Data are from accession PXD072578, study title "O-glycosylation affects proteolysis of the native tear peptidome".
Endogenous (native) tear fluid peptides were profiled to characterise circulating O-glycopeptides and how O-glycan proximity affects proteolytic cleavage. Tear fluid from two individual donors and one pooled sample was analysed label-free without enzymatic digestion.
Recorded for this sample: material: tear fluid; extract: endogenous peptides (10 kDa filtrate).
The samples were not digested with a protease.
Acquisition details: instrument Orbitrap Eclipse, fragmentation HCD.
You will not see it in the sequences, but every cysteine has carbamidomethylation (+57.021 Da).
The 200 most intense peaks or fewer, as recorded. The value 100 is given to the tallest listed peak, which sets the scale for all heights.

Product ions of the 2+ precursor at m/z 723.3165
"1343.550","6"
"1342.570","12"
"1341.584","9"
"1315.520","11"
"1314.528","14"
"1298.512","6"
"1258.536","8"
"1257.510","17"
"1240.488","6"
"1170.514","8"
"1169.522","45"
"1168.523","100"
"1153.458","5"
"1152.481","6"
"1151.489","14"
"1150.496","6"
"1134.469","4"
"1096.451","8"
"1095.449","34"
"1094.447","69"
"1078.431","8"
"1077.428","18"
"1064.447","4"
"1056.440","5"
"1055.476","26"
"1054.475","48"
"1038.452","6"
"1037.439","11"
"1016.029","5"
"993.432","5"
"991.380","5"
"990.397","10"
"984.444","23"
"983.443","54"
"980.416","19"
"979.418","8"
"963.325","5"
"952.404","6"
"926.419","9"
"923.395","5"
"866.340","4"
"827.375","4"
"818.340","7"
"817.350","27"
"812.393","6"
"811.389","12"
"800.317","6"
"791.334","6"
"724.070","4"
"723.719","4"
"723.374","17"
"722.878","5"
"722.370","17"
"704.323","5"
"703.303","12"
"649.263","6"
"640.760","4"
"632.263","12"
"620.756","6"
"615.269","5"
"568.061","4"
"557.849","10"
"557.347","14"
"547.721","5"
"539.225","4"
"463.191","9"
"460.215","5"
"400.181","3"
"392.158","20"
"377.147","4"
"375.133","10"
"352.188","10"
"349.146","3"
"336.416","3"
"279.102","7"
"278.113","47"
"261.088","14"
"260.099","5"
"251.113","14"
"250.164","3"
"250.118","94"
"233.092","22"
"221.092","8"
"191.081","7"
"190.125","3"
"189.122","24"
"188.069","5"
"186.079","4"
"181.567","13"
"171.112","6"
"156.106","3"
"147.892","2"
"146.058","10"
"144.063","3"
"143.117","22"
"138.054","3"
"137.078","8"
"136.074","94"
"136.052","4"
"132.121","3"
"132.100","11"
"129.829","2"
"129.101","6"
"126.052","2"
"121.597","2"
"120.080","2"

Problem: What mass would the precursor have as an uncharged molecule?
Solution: Applying (m/z − 1.00728) × 2 yields 1444.618 Da.

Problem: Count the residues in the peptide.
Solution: It contains 13 residues.

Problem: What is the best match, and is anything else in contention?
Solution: NYNAGDRSTDYGI
Assignment confidence: secure

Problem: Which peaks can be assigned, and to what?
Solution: y1 132.100, imm. Y 136.074, imm. Y iso1 137.078, y2-H2O 171.112, y2 189.122, y2 iso1 190.125, int YG 221.092, a2 250.118, b2-H2O 260.099, b2-NH3 261.088, b2 278.113, int YNA 349.146, y3 352.188, b3-NH3 375.133, b3 392.158, int DRST 460.215, b4 463.191, b10 2+ 547.721, b12-NH3 2+ 649.263, b7 791.334, y7 811.389, y7 iso1 812.393, y8 926.419, b9 979.418, y9 983.443, y9 iso1 984.444, y10-NH3 1037.439, y10-NH3 iso1 1038.452, y10 1054.475, y10 iso1 1055.476, b10-NH3 1077.428, b10-NH3 iso1 1078.431, b10 1094.447, b10 iso1 1095.449, b10 iso2 1096.451, y11-H2O 1150.496, y11-NH3 1151.489, y11 1168.523, y11 iso1 1169.522, b11-NH3 1240.488, b11 1257.510, b12 1314.528

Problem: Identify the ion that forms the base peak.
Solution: The ion y11 accounts for m/z 1168.523: the last 11 residues (NAGDRSTDYGI), charge 1+.

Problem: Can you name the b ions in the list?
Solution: b2, b3, b4, b7, b9, b10, b11 and b12.

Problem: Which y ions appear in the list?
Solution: y1, y2, y3, y7, y8, y9, y10 and y11.

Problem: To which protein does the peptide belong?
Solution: Lysozyme C (LYZ, P61626), residues 62 to 74.